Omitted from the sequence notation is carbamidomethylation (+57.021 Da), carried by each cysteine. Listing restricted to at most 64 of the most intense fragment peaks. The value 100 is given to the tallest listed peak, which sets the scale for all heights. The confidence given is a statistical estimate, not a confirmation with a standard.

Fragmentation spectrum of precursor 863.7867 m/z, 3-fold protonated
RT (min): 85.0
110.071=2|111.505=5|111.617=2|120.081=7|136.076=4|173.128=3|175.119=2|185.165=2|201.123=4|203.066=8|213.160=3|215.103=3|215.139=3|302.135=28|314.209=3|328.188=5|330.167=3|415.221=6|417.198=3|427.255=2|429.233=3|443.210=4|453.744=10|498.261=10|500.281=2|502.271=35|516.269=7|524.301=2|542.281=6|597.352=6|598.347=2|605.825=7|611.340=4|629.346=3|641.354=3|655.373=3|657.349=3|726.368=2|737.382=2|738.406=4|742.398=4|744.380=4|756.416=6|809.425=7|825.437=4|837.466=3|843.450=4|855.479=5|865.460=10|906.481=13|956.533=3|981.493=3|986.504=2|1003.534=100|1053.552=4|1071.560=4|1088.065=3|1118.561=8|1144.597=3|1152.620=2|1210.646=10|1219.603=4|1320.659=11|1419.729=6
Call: SDVLTLDVLDVVTTDPPPDVHVSR - secure, 99%
Mods: none; Elemental formula: C113H185N29O40; Precursor error: +1.9 ppm; Matched intensity: 78%; Bond coverage: 18 of 23; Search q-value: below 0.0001; Protein: Cytokine receptor-like factor 1 (Crlf1, Q9JM58); Residues: 225-248; Organism: Mus musculus; Residues the ladder does not order: S1-D2, P18-D19, V20-S23
Peak identities: immonium H at 110.071 | internal-VT-CO at 173.128 | y1 at 175.119 | internal-VL-CO at 185.165 | internal-VT at 201.123 | b2 at 203.066 | internal-VL at 213.160 | internal-DV at 215.103 | internal-LT at 215.139 | b3 at 302.135 | internal-VLT at 314.209 | internal-DVL at 328.188 | internal-TLD at 330.167 | b4 at 415.221 | internal-VTTD at 417.198 | internal-VLDV at 427.255 | internal-DVLT at 429.233 | y8 2+ at 453.744 | b5-H2O at 498.261 | y9 2+ at 502.271 | b5 at 516.269 | y5 at 597.352 | b6-H2O at 611.340 | b6 at 629.346 | b7-H2O at 726.368 | b7 at 744.380 | y7 at 809.425 | b8-H2O at 825.437 | b8 at 843.450 | y8 at 906.481 | b9 at 956.533 | y9-NH3 at 986.504 | y9 at 1003.534 | b10-H2O at 1053.552 | b10 at 1071.560 | y20 2+ at 1088.065 | y10 at 1118.561 | y21 2+ at 1144.597 | b11-H2O at 1152.620 | y11 at 1219.603 | y12 at 1320.659 | y13 at 1419.729

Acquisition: The biological material was derived from Mus musculus. The digesting enzyme was trypsin. MS instrument: Orbitrap Exploris 480 | fragmentation: HCD.